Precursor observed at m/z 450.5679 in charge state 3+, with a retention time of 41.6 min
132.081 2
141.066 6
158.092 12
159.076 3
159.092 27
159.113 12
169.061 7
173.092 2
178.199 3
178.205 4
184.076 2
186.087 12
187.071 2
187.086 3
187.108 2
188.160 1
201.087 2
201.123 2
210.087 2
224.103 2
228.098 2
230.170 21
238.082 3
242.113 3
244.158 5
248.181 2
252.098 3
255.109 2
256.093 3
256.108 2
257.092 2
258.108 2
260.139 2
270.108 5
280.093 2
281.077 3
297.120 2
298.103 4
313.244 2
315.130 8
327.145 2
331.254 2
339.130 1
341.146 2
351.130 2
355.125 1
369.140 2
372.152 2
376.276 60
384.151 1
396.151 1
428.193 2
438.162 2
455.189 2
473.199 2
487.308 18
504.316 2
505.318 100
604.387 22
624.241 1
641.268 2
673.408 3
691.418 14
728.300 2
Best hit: NAEGTWSVEK[TMT6plex] - 99%
PTMs: a TMT 6/10/11-plex tag on K10; Formula: C56[13C]4H93N14[15N]O20; Calculated mass: 1348.6826 Da; Intensity explained: 82%; Bond coverage: 8 of 9; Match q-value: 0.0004; Measured neutral mass: 1348.682 Da; Residues the ladder does not order: N1-A2
Labelled peaks: internal GT-H2O = 141.066, a(2) = 158.092, internal GT = 159.076, W immonium = 159.092, internal SV-CO = 159.113, b(2)-NH3 = 169.061, internal AE-CO = 173.092, b(2) = 186.087, internal EG = 187.071, internal SV = 187.108, internal AE = 201.087, tag ion = 230.170, y(2)-H2O^2+ = 244.158, internal AEG = 258.108, b(3)-H2O = 297.120, b(3)-NH3 = 298.103, b(3) = 315.130, b(4)-NH3 = 355.125, b(4) = 372.152, y(1) = 376.276, b(5)-H2O = 455.189, b(5) = 473.199, y(2)-H2O = 487.308, y(2) = 505.318, y(3) = 604.387, b(6)-H2O = 641.268, y(4)-H2O = 673.408, y(4) = 691.418, b(7)-H2O = 728.300

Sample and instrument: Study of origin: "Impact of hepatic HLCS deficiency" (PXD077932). The sample derives from Mus musculus. The sample: run type: fraction series; material: liver; genotype: Hlcs floxed; time: 24 h fasted; tmt mix: eGFP-injected control and iCre-injected Hlcs liver knockout; fraction: 12. Enzyme: trypsin. Mass spectrometer Orbitrap Fusion Lumos, fragmentation HCD.